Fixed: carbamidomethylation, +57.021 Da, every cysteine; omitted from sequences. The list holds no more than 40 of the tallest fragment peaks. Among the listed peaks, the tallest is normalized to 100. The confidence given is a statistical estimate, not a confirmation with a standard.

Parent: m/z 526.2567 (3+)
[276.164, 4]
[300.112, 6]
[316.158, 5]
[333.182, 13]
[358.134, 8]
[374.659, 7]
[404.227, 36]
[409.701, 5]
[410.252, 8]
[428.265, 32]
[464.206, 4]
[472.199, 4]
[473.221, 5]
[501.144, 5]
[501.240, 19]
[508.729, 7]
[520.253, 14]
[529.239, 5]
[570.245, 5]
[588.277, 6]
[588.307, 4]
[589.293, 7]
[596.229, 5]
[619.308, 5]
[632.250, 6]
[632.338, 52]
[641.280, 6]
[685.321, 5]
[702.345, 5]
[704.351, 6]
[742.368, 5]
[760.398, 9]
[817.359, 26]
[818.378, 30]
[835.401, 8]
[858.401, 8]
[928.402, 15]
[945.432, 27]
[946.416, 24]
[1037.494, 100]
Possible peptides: {"KWLCNDQIDAGTR": "high"}
Elemental formula: C66H105N21O22S | Calculated mass: 1575.7464 Da | Error: +1.2 ppm | Backbone bonds with an ion: 8 of 12 | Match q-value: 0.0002 | Taxon: Homo sapiens | Neutral mass: 1575.748 Da
Peak identities: 276.164 = y2 | 316.158 = y3-17 | 333.182 = y3 | 358.134 = internal NDQ | 404.227 = y4 | 410.252 = b3-18 | 428.265 = b3 | 464.206 = b7-18(2+) | 473.221 = b7(2+) | 501.240 = y5-18 | 520.253 = prec-18(3+) | 588.307 = b4 | 632.338 = y6 | 685.321 = b5-17 | 702.345 = b5 | 760.398 = y7 | 817.359 = b6 | 858.401 = y8-17 | 928.402 = b7-17 | 945.432 = b7

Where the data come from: organism=Homo sapiens. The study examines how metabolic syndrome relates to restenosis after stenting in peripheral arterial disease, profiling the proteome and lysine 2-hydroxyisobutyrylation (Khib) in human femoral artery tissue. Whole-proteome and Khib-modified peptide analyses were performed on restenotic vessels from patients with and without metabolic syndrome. Protease used: trypsin. Instrument of acquisition: timsTOF Pro. The peak lists were processed by MaxQuant, which moves fragments of known charge to their 1+ m/z.